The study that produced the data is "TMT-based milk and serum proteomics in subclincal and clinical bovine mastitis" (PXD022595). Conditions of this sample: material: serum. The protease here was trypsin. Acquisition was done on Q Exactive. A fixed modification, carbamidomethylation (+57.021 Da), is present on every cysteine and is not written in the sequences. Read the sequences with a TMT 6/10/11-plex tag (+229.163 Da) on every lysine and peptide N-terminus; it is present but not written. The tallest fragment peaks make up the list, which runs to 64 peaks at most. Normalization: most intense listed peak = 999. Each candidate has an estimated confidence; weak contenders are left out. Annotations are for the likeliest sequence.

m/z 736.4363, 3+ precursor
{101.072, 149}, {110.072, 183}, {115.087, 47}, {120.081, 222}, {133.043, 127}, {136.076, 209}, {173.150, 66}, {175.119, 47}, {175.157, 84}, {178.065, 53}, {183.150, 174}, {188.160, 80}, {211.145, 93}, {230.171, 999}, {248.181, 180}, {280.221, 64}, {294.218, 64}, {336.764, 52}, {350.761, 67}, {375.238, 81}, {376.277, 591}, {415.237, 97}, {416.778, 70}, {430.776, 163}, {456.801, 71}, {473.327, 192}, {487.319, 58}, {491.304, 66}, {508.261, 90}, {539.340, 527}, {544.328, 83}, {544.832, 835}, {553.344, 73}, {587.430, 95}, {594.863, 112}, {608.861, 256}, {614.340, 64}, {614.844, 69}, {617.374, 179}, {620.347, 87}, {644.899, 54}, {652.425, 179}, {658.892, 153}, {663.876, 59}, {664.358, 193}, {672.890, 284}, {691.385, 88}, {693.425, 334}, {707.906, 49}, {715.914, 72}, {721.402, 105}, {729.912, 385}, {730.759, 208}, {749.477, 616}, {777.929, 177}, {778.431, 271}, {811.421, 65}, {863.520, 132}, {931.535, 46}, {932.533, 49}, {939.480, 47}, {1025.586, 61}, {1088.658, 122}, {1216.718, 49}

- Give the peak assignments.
  101.072  immonium Q
133.043  immonium C(cam)
136.076  immonium Y
183.150  internal-PL-CO
211.145  internal-PL
230.171  cleaved tag
294.218  b1^2
350.761  b2^2
375.238  y4^2
376.277  y1
430.776  b3^2
487.319  b4^2
539.340  y2
544.832  b5^2
587.430  b1
608.861  b6^2
652.425  y3
672.890  b7^2
721.402  b8-NH3^2
729.912  b8^2
730.759  precursor-NH3^3
749.477  y4
863.520  y5
1088.658  b5
1216.718  b6

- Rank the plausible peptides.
  KICLDQQNPLYK, probability 99%

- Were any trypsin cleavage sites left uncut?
  1 missed: after K1.

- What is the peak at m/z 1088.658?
  Ion b5 is the peak at m/z 1088.658: the first 5 residues (KICLD), charge 1+.

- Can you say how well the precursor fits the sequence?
  Expected m/z 736.4324; deviation +5.4 ppm.